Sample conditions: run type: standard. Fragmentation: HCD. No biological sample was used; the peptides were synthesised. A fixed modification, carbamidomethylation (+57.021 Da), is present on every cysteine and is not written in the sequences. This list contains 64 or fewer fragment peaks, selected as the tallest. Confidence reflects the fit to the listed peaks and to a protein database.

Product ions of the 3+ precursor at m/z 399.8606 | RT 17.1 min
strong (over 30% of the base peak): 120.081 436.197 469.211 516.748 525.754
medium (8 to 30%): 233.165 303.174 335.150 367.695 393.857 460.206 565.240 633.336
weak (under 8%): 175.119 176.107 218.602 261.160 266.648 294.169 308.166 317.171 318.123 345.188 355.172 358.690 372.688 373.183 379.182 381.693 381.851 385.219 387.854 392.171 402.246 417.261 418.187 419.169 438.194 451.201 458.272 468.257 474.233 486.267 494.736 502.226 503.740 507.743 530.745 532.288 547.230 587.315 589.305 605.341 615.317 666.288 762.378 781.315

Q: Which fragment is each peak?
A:
| m/z | ion |
|---|---|
| 175.119 | y1 |
| 335.150 | y2 |
| 436.197 | y3 |
| 218.602 | y3^2 |
| 565.240 | y4 |
| 666.288 | y5 |
| 781.315 | y6 |
| 469.211 | y7^2 |
| 525.754 | y8^2 |
| 261.160 | b2 |
| 417.261 | b3 |
| 532.288 | b4 |
| 266.648 | b4^2 |
| 633.336 | b5 |
| 317.171 | b5^2 |
| 762.378 | b6 |
| 381.693 | b6^2 |
| 318.123 | y2-17 |
| 418.187 | y3-18 |
| 419.169 | y3-17 |
| 547.230 | y4-18 |
| 460.206 | y7-18^2 |
| 516.748 | y8-18^2 |
| 308.166 | b5-18^2 |
| 372.688 | b6-18^2 |
| 373.183 | b6-17^2 |
| 233.165 | a2 |
| 605.341 | a5 |
| 393.857 | precursor-18^3 |
| 385.219 | int(LRD) |
| 486.267 | int(LRDT) |
| 502.226 | int(RDTE) |
| 120.081 | F immonium |

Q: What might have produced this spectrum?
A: FLRDTETCR - high, 99%

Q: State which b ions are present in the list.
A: b2, b3, b4, b5 and b6.

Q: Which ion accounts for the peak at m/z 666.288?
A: The peak at m/z 666.288 belongs to y5, i.e. the last 5 residues (TETCR), charge 1+.

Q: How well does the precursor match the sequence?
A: Calculation gives m/z 399.8609, hence an error of -0.7 ppm.

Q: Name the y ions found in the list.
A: y1, y2, y3, y4, y5, y6, y7 and y8.